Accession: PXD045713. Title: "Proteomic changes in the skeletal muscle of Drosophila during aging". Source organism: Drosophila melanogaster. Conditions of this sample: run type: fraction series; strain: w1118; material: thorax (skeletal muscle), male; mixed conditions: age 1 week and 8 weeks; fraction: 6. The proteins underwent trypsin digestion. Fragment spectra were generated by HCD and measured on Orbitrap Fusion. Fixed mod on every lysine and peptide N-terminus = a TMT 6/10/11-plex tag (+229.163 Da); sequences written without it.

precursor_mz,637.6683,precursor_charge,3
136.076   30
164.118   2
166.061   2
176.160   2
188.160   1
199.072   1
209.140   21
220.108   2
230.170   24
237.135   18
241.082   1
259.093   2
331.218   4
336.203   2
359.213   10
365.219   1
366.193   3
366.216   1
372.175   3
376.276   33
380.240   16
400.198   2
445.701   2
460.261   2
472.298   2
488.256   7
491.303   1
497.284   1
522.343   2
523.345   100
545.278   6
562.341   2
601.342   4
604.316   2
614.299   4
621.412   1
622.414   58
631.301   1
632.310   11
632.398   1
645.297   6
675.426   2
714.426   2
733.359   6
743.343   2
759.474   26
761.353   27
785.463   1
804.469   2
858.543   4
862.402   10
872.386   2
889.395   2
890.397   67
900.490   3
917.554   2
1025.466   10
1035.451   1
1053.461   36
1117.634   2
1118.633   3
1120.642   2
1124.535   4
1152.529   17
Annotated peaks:
136.076: imm(Y)
209.140: internal-VH-CO
230.170: cleaved tag
237.135: internal-VH
241.082: internal-EE-H2O
259.093: internal-EE
331.218: a1
336.203: internal-VHV
359.213: b1
376.276: y1
380.240: y4++
400.198: internal-YVH
460.261: a2
488.256: b2
523.345: y2
545.278: b3
604.316: a4
614.299: b4-H2O
622.414: y3
632.310: b4
645.297: b9++
733.359: a5
743.343: b5-H2O
759.474: y4
761.353: b5
858.543: y5
862.402: a6
872.386: b6-H2O
890.397: b6
1025.466: a7
1035.451: b7-H2O
1053.461: b7
1124.535: a8
1152.529: b8
Best hit: EEGSEEYVHVFK
Certainty: 99%
Next best: n/a
Modified residues: only the fixed ones
Elemental formula: C81[13C]8H133N17[15N]2O27
Calculated mass: 1909.9827 Da
Mass error: +0.2 ppm
Matched intensity: 91%
Cleavages seen: 11 of 11
Source protein: Oxysterol-binding protein (Osbp, O18397)
Location: 754-765
Neutral mass: 1909.983 Da